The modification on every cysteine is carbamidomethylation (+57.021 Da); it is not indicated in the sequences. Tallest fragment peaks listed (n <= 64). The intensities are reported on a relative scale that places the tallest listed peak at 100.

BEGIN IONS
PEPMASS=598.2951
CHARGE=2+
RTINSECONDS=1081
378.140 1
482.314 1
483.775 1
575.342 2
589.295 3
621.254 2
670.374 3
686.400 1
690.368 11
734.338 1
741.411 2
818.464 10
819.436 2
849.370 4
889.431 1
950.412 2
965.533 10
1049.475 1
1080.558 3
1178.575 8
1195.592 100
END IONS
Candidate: DDFKDLDTVK
Confidence: 0.99
Molecular formula: C52H82N12O20 | Matched intensity: 88% | Bond coverage: 9 of 9 | Source protein: Ubiquitin-conjugating enzyme (AM587_10012787, W2JNA2) | Organism: Phytophthora nicotianae | Neutral mass: 1194.576 Da
Annotated peaks:
ion	m/z
y5	575.342
p-18^2	589.295
b5	621.254
y6	690.368
b6	734.338
y7	818.464
b7	849.370
b8	950.412
y8	965.533
b9	1049.475
y9	1080.558
p	1195.592

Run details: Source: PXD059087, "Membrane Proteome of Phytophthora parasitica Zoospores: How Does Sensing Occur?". Taxon: Phytophthora nicotianae. Conditions of this sample: material: zoospore flagella membrane fraction; time: zoospore stage; medium: V8 liquid medium, then 2% water agar for 7 days, zoospores released in water; extract: membrane-enriched (Mem-PER), SDS-PAGE gel band in-gel tryptic digest. Proteins were subjected to digestion with trypsin. The instrument in this experiment was timsTOF Pro.